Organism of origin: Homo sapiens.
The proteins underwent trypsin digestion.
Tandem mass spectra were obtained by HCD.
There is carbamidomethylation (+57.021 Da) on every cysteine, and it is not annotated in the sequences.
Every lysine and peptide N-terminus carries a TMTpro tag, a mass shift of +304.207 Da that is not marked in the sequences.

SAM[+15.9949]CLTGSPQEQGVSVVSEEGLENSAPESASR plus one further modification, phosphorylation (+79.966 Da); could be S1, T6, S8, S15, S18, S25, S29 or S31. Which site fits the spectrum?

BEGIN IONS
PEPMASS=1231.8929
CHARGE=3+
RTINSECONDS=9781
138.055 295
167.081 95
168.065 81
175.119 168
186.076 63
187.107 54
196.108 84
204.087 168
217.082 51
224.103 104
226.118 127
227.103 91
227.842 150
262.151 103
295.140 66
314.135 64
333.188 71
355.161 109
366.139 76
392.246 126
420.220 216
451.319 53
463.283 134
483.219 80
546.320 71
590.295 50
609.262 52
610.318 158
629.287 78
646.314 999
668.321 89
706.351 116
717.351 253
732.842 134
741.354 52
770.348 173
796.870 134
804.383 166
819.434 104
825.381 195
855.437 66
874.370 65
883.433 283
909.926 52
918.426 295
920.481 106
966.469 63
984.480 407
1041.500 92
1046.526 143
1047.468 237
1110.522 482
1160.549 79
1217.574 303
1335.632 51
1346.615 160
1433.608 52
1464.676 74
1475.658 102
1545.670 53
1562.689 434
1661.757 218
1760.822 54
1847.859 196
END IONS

The modification resides on S8; written in full, SAM[+15.9949]CLTGS[+79.9663]PQEQGVSVVSEEGLENSAPESASR. The fragment evidence, b6+ at 984.480 and b7+ at 1041.500, agrees with S8 but not with T6. Checked against b4+ at 770.348, b5+ at 883.433 and b6+ at 984.480: S8 fits, no fit for S1. The assignment to S8 agrees with b10+ at 1433.608 and y18+ at 1847.859, while the assignment to S15 does not.

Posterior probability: 0.99
Assigned peaks:
646.314 → y6+
1110.522 → b8-H3PO4+
1562.689 → y15+
984.480 → b6+
1217.574 → y12+
918.426 → y9+
883.433 → b5+
717.351 → y7+
1047.468 → y10+
1661.757 → y16+
420.220 → y4+
1847.859 → y18+
770.348 → b4+
175.119 → y1+
804.383 → y8+
1346.615 → y13+
610.318 → b3+
463.283 → b2+
226.118 → int. PQ
392.246 → b1+
706.351 → b4-CH4SO+
355.161 → int. PQE
920.481 → b6-CH4SO+
819.434 → b5-CH4SO+
262.151 → y2+
1475.658 → y14+
1041.500 → b7+
227.103 → int. PE
483.219 → int. PQEQ
1160.549 → y11+
629.287 → y6-NH3+
1464.676 → b11-H3PO4+
333.188 → y3+
546.320 → b3-CH4SO+
855.437 → a5+
314.135 → int. PES
966.469 → b6-H2O+
187.107 → int. VS
1760.822 → y17+
1545.670 → y15-NH3+
1433.608 → b10+
1335.632 → b10-H3PO4+
217.082 → int. SE